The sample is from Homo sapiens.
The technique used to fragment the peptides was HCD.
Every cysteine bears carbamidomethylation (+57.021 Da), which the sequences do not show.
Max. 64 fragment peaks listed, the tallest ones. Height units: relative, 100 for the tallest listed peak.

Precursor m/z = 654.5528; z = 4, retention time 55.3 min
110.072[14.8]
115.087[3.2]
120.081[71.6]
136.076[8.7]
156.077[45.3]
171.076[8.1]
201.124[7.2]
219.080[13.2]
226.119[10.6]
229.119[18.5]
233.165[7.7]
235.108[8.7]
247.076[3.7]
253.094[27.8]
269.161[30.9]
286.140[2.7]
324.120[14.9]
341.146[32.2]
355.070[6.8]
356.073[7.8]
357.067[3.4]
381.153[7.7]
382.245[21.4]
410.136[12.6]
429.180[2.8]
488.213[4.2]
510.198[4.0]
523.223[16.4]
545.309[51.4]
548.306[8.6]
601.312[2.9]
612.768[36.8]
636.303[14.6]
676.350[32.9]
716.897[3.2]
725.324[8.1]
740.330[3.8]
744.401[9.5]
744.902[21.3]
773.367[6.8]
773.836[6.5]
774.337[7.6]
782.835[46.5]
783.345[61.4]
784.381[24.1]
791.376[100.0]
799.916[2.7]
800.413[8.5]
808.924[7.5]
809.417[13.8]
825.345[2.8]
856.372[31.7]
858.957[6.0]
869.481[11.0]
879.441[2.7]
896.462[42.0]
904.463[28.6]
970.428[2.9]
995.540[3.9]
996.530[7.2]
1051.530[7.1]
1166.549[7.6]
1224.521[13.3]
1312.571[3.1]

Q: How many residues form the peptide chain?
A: 21 residues.

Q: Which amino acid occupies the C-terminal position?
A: Histidine, H.

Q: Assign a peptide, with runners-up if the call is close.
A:
1. DHQESLDRENPQDFIDMYLLH (secure)

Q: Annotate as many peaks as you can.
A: 110.072 = H immonium | 120.081 = F immonium | 136.076 = Y immonium | 156.077 = y1 | 201.124 = int. SL | 219.080 = int. DM-CO | 226.119 = int. PQ | 229.119 = int. LD | 247.076 = int. DM | 253.094 = b2 | 269.161 = y2 | 341.146 = int. ENP | 381.153 = b3 | 382.245 = y3 | 410.136 = int. DMY | 488.213 = int. PQDF | 510.198 = b4 | 523.223 = int. IDMY | 545.309 = y4 | 612.768 = b10(2+) | 676.350 = y5 | 725.324 = b12(2+) | 773.367 = y6-H2O | 773.836 = b13-H2O(2+) | 774.337 = b13-H2O(2+) 13C | 782.835 = b13(2+) | 791.376 = y6 | 825.345 = b7 | 856.372 = b14(2+) | 904.463 = y7 | 970.428 = b16(2+) | 1051.530 = y8 | 1166.549 = y9 | 1224.521 = b10